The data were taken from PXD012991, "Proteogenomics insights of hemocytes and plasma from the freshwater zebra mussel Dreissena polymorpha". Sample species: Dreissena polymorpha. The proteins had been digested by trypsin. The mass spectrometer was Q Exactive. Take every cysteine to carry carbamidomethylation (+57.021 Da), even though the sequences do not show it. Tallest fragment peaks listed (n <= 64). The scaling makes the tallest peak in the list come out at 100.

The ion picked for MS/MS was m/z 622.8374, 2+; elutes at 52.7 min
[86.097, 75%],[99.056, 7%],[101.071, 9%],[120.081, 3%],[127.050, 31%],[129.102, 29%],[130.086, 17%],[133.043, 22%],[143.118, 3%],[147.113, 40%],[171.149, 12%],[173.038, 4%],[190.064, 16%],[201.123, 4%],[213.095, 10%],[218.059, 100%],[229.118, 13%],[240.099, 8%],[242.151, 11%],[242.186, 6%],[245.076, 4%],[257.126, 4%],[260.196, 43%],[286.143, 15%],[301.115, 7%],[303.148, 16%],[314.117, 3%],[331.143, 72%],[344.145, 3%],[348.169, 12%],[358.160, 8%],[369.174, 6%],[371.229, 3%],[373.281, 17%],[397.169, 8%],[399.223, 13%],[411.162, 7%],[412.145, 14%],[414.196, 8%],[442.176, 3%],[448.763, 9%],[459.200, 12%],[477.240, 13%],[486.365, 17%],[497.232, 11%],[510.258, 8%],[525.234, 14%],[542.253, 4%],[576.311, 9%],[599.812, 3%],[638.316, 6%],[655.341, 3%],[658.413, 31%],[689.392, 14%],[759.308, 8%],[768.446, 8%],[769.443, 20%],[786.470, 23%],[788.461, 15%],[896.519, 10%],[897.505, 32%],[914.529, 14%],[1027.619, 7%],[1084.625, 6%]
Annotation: 147.11 = y1 | 260.20 = y2 | 373.28 = y3 | 486.37 = y4 | 658.41 = y6 | 786.47 = y7 | 914.53 = y8 | 1027.62 = y9 | 1084.63 = y10 | 218.06 = b2 | 331.14 = b3 | 459.20 = b4 | 759.31 = b7 | 129.10 = y1-H2O | 130.09 = y1-NH3 | 242.19 = y2-H2O | 769.44 = y7-NH3 | 896.52 = y8-H2O | 897.51 = y8-NH3 | 448.76 = y8-H2O++ | 442.18 = b4-NH3 | 133.04 = a1 | 190.06 = a2 | 303.15 = a3 | 201.12 = DI-CO internal | 229.12 = DI internal | 242.15 = LQ internal | 257.13 = QQ internal | 301.12 = QGD internal | 399.22 = GDII internal | 414.20 = QGDI internal | 86.10 = imm(L/I) | 101.07 = imm(Q)
Peptide candidates:
#1 CGLQQGDIILK (near certain, 99%)
Formula: C53H93N15O17S; Precursor mass error: +0.6 ppm; Explained intensity: 73%; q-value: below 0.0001; Protein's organism: Dreissena polymorpha; Residues whose order the peaks leave open: G6-D7